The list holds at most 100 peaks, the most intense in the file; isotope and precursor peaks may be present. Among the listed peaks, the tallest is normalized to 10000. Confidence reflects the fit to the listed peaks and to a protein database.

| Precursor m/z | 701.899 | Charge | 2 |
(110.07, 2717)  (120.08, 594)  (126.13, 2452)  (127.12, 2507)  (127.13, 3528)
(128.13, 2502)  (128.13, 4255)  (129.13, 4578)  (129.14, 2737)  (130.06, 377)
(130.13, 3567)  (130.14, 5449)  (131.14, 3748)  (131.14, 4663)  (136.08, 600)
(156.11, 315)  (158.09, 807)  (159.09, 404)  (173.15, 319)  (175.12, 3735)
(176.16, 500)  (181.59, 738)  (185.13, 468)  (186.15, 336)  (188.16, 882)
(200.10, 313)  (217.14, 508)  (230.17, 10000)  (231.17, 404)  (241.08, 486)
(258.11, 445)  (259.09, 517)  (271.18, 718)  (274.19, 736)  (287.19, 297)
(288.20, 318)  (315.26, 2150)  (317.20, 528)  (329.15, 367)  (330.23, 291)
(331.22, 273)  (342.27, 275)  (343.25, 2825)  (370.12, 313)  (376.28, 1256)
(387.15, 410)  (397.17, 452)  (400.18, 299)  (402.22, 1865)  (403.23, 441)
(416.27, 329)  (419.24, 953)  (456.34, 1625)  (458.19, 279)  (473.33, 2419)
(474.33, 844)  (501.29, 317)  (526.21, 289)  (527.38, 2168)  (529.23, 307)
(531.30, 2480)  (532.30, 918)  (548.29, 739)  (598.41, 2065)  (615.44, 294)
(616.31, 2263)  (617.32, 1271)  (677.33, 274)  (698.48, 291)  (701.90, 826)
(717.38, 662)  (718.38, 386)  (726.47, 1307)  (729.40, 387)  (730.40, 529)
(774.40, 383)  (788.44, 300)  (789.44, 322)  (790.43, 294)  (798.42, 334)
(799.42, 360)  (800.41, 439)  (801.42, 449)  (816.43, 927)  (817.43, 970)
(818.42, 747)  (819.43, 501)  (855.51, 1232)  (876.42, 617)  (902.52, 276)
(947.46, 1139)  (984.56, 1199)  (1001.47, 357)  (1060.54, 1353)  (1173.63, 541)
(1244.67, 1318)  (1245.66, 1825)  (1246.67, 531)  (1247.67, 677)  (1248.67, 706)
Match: [TMT6plex]-IIAAQEEMLR (99%)
Elemental formula: C58[13C]4H108N15[15N]O18S
Calculated mass: 1401.7853 Da
Intensity explained: 66%
Cleavages seen: 9 of 9
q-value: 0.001
Marked peaks: tag reporter at 126.13; tag reporter at 127.12; tag reporter at 127.13; tag reporter at 128.13; tag reporter at 128.13; tag reporter at 129.13; tag reporter at 129.14; tag reporter at 130.13; tag reporter at 130.14; tag reporter at 131.14; tag reporter at 131.14; y1-17 at 158.09; y1 at 175.12; intact tag at 230.17; intact tag iso1 at 231.17; y2-17 at 271.18; y2 at 288.20; a1 at 315.26; int AQE at 329.15; b1 at 343.25; int QEE at 387.15; int AAQE at 400.18; y3-17 at 402.22; y3 at 419.24; b2 at 456.34; int AQEE at 458.19; b3 at 527.38; y4 at 548.29; b4 at 598.41; y5 at 677.33; a5 at 698.48; precursor(2+) at 701.90; b5 at 726.47; b6 at 855.51; y7 at 876.42; y8 at 947.46; b7 at 984.56; y9 at 1060.54

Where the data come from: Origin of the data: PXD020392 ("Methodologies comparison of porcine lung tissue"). Source species: Sus scrofa domesticus. Experimental condition: material: lung tissue; tmt mix: control and hydrogen sulfide inhalation lung samples; fraction: fraction 4. Digest: trypsin. The instrument was Orbitrap Fusion Lumos, and the fragmentation method was HCD.